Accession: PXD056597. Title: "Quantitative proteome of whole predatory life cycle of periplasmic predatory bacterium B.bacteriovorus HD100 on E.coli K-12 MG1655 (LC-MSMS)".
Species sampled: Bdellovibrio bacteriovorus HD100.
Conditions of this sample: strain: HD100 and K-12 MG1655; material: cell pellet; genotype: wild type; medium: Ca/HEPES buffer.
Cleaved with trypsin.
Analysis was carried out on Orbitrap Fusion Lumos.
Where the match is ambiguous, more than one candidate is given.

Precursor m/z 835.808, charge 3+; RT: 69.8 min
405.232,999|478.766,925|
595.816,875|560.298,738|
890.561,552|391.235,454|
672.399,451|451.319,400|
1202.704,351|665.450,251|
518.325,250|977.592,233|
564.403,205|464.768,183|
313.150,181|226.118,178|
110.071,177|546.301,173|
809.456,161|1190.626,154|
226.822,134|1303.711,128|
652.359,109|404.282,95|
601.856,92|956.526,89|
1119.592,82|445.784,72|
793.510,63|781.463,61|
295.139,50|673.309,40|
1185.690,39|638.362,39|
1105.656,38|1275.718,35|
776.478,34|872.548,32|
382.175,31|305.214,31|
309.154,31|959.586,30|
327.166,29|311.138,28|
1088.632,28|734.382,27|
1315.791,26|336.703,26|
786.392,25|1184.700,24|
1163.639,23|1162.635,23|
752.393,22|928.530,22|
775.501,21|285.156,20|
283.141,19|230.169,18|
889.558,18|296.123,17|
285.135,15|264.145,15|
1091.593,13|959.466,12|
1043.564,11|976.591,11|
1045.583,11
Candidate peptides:
1) [TMTpro]-VNPGHFYALPQSPQTLK[TMTpro] - 99%
Mods: a TMTpro tag on the N-terminus and a TMTpro tag on K17; Theoretical neutral mass: 2504.4037 Da; Explained intensity: 87%; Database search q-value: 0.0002; From protein: Aspartate--tRNA(Asp/Asn) ligase (aspS, Q6MI59); Location: 227-243; Neutral mass: 2504.402 Da
Annotated peaks: {"451.32": "y1", "564.40": "y2", "665.45": "y3", "793.51": "y4", "890.56": "y5", "445.78": "y5^2", "977.59": "y6", "1105.66": "y7", "1202.70": "y8", "601.86": "y8^2", "1315.79": "y9", "404.28": "b1", "518.33": "b2", "672.40": "b4", "809.46": "b5", "405.23": "b5^2", "956.53": "b6", "478.77": "b6^2", "1119.59": "b7", "560.30": "b7^2", "1190.63": "b8", "595.82": "b8^2", "1303.71": "b9", "652.36": "b9^2", "775.50": "y4-18", "776.48": "y4-17", "872.55": "y5-18", "959.59": "y6-18", "1088.63": "y7-17", "1184.70": "y8-18", "781.46": "a5", "928.53": "a6", "1091.59": "a7", "1162.64": "a8", "1275.72": "a9", "226.12": "PQ internal", "283.14": "FY-28 internal", "285.14": "HF internal", "295.14": "PQS-18 internal", "309.15": "PQT-18 internal", "311.14": "FY internal", "313.15": "PQS internal", "327.17": "PQT internal", "382.18": "FYA internal", "673.31": "PGHFYA internal", "110.07": "imm(H)", "305.21": "cleaved tag", "1163.64": "a8 isotope"}